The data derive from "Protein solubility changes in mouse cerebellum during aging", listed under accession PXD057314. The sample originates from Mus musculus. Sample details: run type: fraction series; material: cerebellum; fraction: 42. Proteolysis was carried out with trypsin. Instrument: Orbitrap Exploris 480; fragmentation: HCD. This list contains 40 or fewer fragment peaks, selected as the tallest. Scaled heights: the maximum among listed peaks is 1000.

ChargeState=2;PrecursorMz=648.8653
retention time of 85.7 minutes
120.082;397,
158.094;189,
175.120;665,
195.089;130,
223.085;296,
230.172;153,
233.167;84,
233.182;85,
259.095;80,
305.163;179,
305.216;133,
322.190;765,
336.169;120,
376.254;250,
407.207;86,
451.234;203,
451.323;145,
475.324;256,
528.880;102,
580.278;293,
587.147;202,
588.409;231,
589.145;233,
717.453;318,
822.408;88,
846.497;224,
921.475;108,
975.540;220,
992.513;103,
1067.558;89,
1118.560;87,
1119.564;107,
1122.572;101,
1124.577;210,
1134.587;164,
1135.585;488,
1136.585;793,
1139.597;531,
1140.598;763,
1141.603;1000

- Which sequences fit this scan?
  [TMTpro]-AVLEEEFR
Confidence: 0.99
Other possibilities: n/a

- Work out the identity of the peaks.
  120.082 imm. F
158.094 y1-NH3
175.120 y1
259.095 int. EE
305.163 y2-NH3
305.216 whole tag
322.190 y2
376.254 b1
451.234 y3
475.324 b2
580.278 y4
588.409 b3
717.453 b4
822.408 y6
846.497 b5
921.475 y7
975.540 b6

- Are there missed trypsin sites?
  There are none.